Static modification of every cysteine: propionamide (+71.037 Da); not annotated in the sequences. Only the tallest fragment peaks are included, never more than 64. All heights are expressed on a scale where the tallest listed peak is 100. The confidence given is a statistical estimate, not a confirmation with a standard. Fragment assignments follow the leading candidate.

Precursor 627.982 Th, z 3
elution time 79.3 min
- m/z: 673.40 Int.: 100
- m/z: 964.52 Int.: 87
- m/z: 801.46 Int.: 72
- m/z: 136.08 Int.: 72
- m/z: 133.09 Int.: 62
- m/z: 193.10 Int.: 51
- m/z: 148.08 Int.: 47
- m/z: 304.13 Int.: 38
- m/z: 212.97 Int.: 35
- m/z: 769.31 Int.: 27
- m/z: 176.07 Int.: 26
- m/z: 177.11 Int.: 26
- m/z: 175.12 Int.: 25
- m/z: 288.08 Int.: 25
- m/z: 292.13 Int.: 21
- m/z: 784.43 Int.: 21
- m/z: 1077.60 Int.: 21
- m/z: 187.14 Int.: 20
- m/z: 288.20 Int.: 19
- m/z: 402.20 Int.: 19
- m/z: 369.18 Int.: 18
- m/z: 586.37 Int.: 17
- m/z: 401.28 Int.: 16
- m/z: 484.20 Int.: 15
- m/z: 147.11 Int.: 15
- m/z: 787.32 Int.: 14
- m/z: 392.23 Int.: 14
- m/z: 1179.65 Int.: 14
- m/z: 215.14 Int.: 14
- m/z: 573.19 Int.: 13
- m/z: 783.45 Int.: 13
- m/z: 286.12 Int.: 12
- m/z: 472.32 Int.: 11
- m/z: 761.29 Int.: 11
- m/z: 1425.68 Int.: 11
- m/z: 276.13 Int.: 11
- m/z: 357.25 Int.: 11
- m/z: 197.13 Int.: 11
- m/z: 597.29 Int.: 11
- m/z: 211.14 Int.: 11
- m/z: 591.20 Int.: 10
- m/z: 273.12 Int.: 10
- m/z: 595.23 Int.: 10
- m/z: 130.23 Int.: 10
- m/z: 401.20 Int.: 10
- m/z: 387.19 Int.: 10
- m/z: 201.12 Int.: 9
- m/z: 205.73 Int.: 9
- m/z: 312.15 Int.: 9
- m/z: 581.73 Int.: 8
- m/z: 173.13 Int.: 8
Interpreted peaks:
  175.12 y1
  288.20 y2
  401.28 y3
  472.32 y4
  586.37 y5
  673.40 y6
  801.46 y7
  964.52 y8
  1077.60 y9
  176.07 b1
  304.13 b2
  591.20 b5
  783.45 y7-H2O
  784.43 y7-NH3
  392.23 y7-H2O²⁺
  286.12 b2-H2O
  573.19 b5-H2O
  787.32 b7-H2O
  148.08 a1
  276.13 a2
  187.14 internal LT-CO
  197.13 internal LT-H2O
  215.14 internal LT
  288.08 internal DGD
  292.13 internal YQ
  387.19 internal GDLT
  136.08 imm Y
ID: (+27.99)-FQDGDLTLYQSNAILR
Match confidence: 80%
Runners-up: other [20%]
Precursor neutral mass: 1880.924 Da

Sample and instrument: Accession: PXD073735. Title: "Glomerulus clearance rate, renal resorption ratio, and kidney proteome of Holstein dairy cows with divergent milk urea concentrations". In terms of species, the sample is from Bos taurus. Recorded for this sample: strain: German Holstein; material: kidney cortex and medulla; medium: total mixed ration, 15% crude protein. Cleaved with trypsin. Mass spectrometer used: Q Exactive HF.